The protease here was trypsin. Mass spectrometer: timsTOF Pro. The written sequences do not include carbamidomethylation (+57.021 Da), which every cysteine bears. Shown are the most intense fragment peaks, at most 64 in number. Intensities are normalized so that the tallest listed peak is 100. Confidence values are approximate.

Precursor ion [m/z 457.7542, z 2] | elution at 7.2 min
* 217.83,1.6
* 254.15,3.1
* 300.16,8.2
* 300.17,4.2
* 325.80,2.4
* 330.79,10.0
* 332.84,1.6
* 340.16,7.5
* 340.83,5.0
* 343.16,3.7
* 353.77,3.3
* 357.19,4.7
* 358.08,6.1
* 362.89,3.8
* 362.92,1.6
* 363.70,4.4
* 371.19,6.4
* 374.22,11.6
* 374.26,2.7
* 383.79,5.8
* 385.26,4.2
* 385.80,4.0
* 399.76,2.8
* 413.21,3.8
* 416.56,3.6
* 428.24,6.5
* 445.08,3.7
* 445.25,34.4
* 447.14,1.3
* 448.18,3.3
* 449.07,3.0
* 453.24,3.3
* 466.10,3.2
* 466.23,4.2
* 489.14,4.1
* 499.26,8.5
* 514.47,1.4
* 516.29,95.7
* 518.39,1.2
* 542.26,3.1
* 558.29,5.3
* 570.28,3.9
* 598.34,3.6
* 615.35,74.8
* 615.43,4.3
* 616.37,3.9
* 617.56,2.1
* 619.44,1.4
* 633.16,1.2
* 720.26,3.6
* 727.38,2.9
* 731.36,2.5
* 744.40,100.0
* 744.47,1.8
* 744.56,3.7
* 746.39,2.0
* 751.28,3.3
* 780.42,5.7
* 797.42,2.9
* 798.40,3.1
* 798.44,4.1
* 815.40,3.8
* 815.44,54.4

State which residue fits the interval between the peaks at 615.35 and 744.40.
It works out to 129.05, which fits glutamate (E) (residue mass 129.04).

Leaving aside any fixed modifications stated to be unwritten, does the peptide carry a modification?
None to report.

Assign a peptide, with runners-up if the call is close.
VAEVAAQAR, very strong

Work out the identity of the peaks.
b3 (300.16), y3-NH3 (357.19), int. AEVA (371.19), y3 (374.22), y4 (445.25), y5-NH3 (499.26), y5 (516.29), y6-NH3 (598.34), y6 (615.35), y7 (744.40), y8-H2O (797.42), y8-NH3 (798.40), y8 (815.44)

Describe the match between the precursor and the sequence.
Calculation gives m/z 457.7563, hence an error of -4.7 ppm.

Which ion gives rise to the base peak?
m/z 744.40 is labelled y7, which refers to the last 7 residues (EVAAQAR), charge 1+.

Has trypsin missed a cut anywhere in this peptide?
None were missed.

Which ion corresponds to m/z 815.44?
The ion y8 gives the peak at m/z 815.44; it corresponds to the last 8 residues (AEVAAQAR), charge 1+.